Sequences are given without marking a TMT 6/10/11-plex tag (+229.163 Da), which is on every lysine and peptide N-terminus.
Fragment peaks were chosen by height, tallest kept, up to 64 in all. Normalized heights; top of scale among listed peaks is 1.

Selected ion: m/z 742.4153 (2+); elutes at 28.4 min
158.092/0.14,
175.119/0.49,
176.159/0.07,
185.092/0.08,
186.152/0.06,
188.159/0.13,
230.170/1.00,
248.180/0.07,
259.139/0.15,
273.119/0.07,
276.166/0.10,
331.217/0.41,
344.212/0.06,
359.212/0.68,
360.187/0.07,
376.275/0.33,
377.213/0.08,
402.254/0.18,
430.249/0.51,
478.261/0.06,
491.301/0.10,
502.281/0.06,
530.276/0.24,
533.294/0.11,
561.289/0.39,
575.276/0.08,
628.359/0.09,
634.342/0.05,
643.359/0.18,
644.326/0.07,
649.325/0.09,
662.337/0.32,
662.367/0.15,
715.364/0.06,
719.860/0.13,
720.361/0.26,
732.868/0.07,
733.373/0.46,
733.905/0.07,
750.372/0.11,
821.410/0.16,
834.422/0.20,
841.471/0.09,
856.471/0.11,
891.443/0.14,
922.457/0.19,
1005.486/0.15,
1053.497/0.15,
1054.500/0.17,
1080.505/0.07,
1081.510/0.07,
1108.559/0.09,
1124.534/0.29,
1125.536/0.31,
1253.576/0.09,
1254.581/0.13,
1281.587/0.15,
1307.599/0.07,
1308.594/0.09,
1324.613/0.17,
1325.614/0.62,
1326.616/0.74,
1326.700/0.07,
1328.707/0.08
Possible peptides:
  NGEIVNHDK | 0.90
Mods: only the fixed ones
Formula: C58[13C]8H108N16[15N]2O20
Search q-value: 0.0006
Assigned peaks: tag ion = 230.170, b1 = 344.212, y1 = 376.275, y2 = 491.301, a3 = 502.281, b3 = 530.276, y7-H2O²⁺ = 533.294, y3 = 628.359, b4 = 643.359, parent-NH3²⁺ = 733.905, y5 = 841.471, b6 = 856.471, b8 = 1108.559
Likely co-fragmented peptide: EAMTATGNTTTR, 2+, precursor 741.87. Ions: y1 = 175.119, y2 = 276.166, y3 = 377.213, b2 = 430.249, y4 = 478.261, b3 = 561.289, y6 = 649.325, b4 = 662.337, b5 = 733.373, y7 = 750.372, y8 = 821.410, b6 = 834.422, b7 = 891.443, y9 = 922.457, b8 = 1005.486, y10 = 1053.497, y11 = 1124.534

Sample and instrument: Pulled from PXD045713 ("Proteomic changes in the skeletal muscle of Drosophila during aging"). Organism(s): Drosophila melanogaster. Sample conditions: run type: fraction series; strain: w1118; material: thorax (skeletal muscle), male; mixed conditions: age 1 week and 8 weeks; fraction: 5. Proteins were digested with trypsin. Fragmentation: HCD; instrument: Orbitrap Fusion.